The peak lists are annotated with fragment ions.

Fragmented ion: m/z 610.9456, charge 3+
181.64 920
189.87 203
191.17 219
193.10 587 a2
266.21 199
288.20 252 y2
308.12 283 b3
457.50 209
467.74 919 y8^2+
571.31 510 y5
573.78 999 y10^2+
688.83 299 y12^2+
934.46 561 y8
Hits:
- GYSFTEPDPEHPGELR, good
Modifications: none; Chemical formula: C81H115N21O28; Precursor mass error: -3.9 ppm; Bond coverage: 6 of 15; Taxon: Saccharomyces cerevisiae; Measured neutral mass: 1829.815 Da; Peptide ends: one end was not made by the enzyme; Stretches of unproven order: G1-S3, T5-E6, P7-D8, P9-H11, P12-E14, L15-R16

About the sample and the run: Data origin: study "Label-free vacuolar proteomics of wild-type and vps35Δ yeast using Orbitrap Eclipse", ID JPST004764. Sampled organism(s): Saccharomyces cerevisiae. Experimental condition: strain: BY4741; material: isolated vacuoles; genotype: vps35 deletion; time: stationary phase. For digestion, trypsin was used. Acquisition: HCD on Orbitrap Eclipse.